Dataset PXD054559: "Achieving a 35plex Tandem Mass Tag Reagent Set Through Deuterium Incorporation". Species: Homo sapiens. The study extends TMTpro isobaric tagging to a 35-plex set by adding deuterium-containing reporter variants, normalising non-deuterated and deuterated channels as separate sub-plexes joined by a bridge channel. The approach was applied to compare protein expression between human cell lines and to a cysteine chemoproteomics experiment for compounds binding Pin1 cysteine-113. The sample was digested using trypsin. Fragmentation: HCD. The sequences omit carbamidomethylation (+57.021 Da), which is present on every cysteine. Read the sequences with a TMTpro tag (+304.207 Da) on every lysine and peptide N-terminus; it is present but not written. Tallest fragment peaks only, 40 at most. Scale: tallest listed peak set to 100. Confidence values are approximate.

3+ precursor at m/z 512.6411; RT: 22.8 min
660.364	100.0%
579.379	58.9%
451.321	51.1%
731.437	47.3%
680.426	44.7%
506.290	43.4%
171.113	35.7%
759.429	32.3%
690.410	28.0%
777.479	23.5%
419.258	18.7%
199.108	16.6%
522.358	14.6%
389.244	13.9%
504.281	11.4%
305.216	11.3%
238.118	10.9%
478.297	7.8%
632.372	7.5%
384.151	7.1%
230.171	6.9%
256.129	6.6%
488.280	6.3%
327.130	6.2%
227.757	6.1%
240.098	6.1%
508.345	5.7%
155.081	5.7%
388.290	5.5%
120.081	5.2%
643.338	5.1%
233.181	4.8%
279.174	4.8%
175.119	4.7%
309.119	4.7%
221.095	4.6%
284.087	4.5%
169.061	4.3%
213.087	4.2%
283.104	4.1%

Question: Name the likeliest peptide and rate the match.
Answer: NSPGVPTGAK
How sure: very high

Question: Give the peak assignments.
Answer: [(451.321, "y1+"), (522.358, "y2+"), (579.379, "y3+"), (680.426, "y4+"), (777.479, "y5+"), (389.244, "y5++"), (419.258, "b1+"), (506.290, "b2+"), (660.364, "b4+"), (759.429, "b5+"), (488.280, "b2-H2O+"), (643.338, "b4-NH3+"), (478.297, "a2+"), (632.372, "a4+"), (731.437, "a5+"), (155.081, "int PG"), (171.113, "int PT-CO"), (199.108, "int PT"), (238.118, "int PTG-H2O"), (256.129, "int PTG"), (305.216, "tag ion")]

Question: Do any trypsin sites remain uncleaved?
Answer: It has none.

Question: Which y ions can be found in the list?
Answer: y1, y2, y3, y4 and y5.

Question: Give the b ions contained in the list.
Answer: b1, b2, b4 and b5.

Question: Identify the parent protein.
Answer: Golgin subfamily A member 2 (GOLGA2, Q08379), residues 36 to 45.